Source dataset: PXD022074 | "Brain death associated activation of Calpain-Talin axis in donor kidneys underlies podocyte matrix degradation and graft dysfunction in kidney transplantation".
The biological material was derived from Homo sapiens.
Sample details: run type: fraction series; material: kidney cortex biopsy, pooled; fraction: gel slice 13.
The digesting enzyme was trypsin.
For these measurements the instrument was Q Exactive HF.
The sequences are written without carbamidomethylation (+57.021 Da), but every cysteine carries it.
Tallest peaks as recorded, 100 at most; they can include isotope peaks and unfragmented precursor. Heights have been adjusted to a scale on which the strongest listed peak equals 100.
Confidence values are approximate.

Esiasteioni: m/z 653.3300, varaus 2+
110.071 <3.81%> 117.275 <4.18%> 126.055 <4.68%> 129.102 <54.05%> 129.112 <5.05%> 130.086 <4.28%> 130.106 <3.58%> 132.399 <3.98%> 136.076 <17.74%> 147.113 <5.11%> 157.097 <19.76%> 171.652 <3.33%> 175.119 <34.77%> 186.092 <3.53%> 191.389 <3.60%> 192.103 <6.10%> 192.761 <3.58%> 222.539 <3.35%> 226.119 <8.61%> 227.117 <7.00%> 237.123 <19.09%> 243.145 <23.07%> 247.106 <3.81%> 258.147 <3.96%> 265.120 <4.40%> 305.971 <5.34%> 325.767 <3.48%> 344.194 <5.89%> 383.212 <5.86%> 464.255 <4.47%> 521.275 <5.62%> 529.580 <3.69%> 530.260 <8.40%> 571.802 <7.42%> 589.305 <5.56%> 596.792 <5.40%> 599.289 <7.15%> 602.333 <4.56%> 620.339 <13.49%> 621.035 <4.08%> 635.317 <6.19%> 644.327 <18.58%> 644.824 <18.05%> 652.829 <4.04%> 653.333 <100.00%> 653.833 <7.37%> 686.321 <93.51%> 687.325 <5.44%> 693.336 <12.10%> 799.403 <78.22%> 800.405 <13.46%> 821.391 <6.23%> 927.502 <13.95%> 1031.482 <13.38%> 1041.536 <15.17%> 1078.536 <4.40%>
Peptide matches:
1. YTNKISSEAHR (very high)
Molecular formula: C55H88N18O19; Error: -1.4 ppm; Intensity explained: 70%; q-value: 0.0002; Taxon: Homo sapiens; Order taken from the database: S7-E8, A9-H10
Peaks accounted for:
y1 +R 175.119
y3 +AH 383.212
y5 +SE 599.289
y6 +S 686.321
y7 +I 799.403
y8 +K 927.502
y8^2 464.255
y9 +N 1041.536
y9^2 521.275
y10^2 +T 571.802
b2 +YT 265.120
b5 +NKI 620.339
b2-18 247.106
b5-18 602.333
a2 237.123
precursor-18^2 644.327
precursor^2 653.333
NK internal 243.145
TNK internal 344.194
Imm-H 110.071
Imm-R 129.112
Imm-Y 136.076
precursor-18^2 13C 644.824
precursor^2 13C 653.833
y6 13C 687.325
y7 13C 800.405